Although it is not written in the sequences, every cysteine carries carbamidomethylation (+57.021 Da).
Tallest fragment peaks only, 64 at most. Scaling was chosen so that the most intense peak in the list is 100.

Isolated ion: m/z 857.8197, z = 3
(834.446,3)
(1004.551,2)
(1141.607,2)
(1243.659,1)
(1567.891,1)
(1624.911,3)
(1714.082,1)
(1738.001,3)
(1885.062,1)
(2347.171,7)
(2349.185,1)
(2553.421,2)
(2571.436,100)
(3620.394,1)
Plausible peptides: {"LLSAGATRVYAILTHGIFSGPAISR": "toss-up"}
Marked peaks:
(834.446,3) y8
(1004.551,2) y10
(1141.607,2) y11
(1243.659,1) none
(1567.891,1) b15
(1624.911,3) b16
(1714.082,1) none
(1738.001,3) b17
(1885.062,1) b18
(2347.171,7) none
(2349.185,1) none
(2553.421,2) none
(2571.436,100) p
(3620.394,1) none

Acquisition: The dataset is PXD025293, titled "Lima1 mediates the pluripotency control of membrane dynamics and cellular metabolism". Sampled organism(s): Mus musculus. The digest was prepared with trypsin. The instrument used was timsTOF Pro. Fragment m/z values are singly charged equivalents where a charge could be assigned, and as recorded otherwise.